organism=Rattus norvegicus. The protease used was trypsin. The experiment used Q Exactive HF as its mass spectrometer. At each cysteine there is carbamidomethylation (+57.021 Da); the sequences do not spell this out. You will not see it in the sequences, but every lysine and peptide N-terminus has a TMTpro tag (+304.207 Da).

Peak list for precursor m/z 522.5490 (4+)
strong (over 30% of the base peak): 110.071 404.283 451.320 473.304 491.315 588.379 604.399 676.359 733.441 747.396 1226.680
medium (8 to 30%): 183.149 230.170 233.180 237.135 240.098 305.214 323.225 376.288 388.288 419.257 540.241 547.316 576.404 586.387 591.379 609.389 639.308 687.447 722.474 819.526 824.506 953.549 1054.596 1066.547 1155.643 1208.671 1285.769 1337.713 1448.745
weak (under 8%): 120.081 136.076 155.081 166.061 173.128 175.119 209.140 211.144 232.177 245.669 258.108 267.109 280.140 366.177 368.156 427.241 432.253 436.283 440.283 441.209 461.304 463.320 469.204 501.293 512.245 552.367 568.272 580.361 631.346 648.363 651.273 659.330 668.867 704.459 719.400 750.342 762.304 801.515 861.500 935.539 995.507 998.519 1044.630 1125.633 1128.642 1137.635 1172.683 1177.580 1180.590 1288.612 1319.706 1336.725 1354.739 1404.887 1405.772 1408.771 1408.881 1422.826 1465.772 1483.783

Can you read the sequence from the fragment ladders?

From precursor m/z 522.5490 and charge 4+, the neutral mass comes to 2086.167 Da.

From a start of water plus a proton (19.018), the y ions read from the C-terminal end:
y1 451.320: +432.302 = K(+304.21)
y2 588.379: +137.059 = H
y3 687.447: +99.068 = V
y4 824.506: +137.059 = H
y5 953.549: +129.043 = E
y6 1054.596: +101.047 = T
y7 1155.643: +101.047 = T
y8 1226.680: +71.037 = A
y9 1354.739: +128.059 = Q
y10 1483.783: +129.044 = E
Beyond the last y ion, up to the whole peptide (MH+): 603.39 = residues left unassigned

b series read N-terminus first; origin at a proton (1.007):
b1 404.283: +403.276 = V with the terminal +304.21
b2 491.315: +87.032 = S
b3 604.399: +113.084 = L/I
b4 733.441: +129.042 = E
b5 861.500: +128.059 = Q

We match the spectrum to VSLEQATTEHVHK, calculated mass 2086.167 Da. The mass differences alone cannot distinguish L from I.

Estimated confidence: 99%
Peak assignments:
m/z 451.320: y1
m/z 588.379: y2
m/z 687.447: y3
m/z 824.506: y4
m/z 953.549: y5
m/z 1054.596: y6
m/z 1155.643: y7
m/z 1226.680: y8
m/z 1354.739: y9
m/z 1483.783: y10
m/z 404.283: b1
m/z 491.315: b2
m/z 604.399: b3
m/z 733.441: b4
m/z 861.500: b5
m/z 935.539: y5-H2O
m/z 1137.635: y7-H2O
m/z 1208.671: y8-H2O
m/z 1336.725: y9-H2O
m/z 1337.713: y9-NH3
m/z 668.867: y9-H2O 2+
m/z 1465.772: y10-H2O
m/z 473.304: b2-H2O
m/z 586.387: b3-H2O
m/z 376.288: a1
m/z 463.320: a2
m/z 576.404: a3
m/z 209.140: internal HV-CO
m/z 237.135: internal HV
m/z 240.098: internal EQ-H2O
m/z 258.108: internal EQ
m/z 267.109: internal EH
m/z 366.177: internal EHV
m/z 368.156: internal TEH
m/z 469.204: internal TTEH
m/z 110.071: imm(H)
m/z 305.214: intact tag